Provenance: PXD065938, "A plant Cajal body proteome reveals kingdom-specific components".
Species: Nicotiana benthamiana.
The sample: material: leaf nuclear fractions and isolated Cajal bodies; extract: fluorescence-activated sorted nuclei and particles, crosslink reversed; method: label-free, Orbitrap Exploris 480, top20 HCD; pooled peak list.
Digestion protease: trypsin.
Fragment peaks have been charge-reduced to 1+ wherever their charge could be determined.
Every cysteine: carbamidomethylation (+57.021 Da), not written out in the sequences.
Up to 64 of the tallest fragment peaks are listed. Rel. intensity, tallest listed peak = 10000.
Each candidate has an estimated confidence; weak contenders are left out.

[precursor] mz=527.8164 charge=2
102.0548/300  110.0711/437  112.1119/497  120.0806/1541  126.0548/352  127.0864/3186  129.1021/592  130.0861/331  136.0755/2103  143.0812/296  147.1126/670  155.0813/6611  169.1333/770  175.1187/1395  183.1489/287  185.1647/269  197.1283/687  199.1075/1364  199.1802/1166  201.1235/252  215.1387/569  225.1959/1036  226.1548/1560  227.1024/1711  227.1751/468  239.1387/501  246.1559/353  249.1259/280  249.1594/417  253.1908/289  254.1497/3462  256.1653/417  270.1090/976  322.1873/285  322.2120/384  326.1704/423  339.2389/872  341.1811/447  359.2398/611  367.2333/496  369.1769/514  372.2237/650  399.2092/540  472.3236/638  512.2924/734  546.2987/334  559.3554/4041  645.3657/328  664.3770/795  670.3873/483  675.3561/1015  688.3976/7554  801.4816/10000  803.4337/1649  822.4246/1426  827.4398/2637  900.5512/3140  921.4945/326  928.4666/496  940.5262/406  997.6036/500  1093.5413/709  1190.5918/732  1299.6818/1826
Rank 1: GPVLESIIAR - 99%
PTMs: none | Intensity explained: 61% | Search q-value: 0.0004 | Observed mass: 1053.618 Da | Stretches of unproven order: none
Peak annotations: 102.0548 E immonium, 127.0864 a2, 155.0813 b2, 169.1333 internal PV-CO, 175.1187 y1, 197.1283 internal PV, 199.1802 internal II-CO, 201.1235 internal SI, 226.1548 a3, 227.1751 internal II, 246.1559 y2, 254.1497 b3, 339.2389 a4, 359.2398 y3, 367.2333 b4, 472.3236 y4, 559.3554 y5, 670.3873 y6-H2O, 688.3976 y6, 801.4816 y7, 900.5512 y8, 997.6036 y9